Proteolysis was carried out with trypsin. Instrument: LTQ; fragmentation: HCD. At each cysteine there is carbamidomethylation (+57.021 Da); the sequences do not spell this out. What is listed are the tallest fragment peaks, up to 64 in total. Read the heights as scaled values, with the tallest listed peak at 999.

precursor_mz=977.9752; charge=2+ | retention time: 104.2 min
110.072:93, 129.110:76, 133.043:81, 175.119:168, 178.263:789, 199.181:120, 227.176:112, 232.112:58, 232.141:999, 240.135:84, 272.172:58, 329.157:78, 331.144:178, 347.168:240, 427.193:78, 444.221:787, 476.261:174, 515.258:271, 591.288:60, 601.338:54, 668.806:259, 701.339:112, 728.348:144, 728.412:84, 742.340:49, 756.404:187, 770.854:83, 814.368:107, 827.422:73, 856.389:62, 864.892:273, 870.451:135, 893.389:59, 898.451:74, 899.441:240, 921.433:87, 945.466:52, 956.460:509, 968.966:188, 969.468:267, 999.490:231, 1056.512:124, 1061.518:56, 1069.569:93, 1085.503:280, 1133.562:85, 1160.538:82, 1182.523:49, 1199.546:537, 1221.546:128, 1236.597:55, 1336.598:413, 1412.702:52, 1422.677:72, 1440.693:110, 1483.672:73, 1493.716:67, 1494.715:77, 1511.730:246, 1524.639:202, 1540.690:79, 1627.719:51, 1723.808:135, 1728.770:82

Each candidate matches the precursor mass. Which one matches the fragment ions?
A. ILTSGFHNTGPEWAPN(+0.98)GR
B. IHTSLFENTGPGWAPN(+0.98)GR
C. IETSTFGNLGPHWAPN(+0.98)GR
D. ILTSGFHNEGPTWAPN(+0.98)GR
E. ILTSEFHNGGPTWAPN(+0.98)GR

D
Matches among the b and y ions: 25 for A, 10 for B, 10 for C, 29 for D and 21 for E.

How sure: 99%
Peak assignments: 175.12 = y1+ | 232.14 = y2+ | 347.17 = y3+ | 444.22 = y4+ | 515.26 = y5+ | 701.34 = y6+ | 899.44 = y8+ | 956.46 = y9+ | 1085.50 = y10+ | 1199.55 = y11+ | 1336.60 = y12+ | 668.81 = y12++ | 1483.67 = y13+ | 742.34 = y13++ | 1540.69 = y14+ | 770.85 = y14++ | 1627.72 = y15+ | 814.37 = y15++ | 1728.77 = y16+ | 864.89 = y16++ | 921.43 = y17++ | 227.18 = b2+ | 756.40 = b7+ | 870.45 = b8+ | 999.49 = b9+ | 1056.51 = b10+ | 1440.69 = b13+ | 1511.73 = b14+ | 1723.81 = b16+ | 329.16 = y3-H2O+ | 427.19 = y4-NH3+ | 1182.52 = y11-NH3+ | 601.34 = b6-H2O+ | 1236.60 = b12-H2O+ | 1422.68 = b13-H2O+ | 1493.72 = b14-H2O+ | 1494.72 = b14-NH3+ | 199.18 = a2+ | 728.41 = a7+ | 1412.70 = a13+ | 968.97 = precursor-H2O++ | 969.47 = precursor-NH3++ | 110.07 = imm H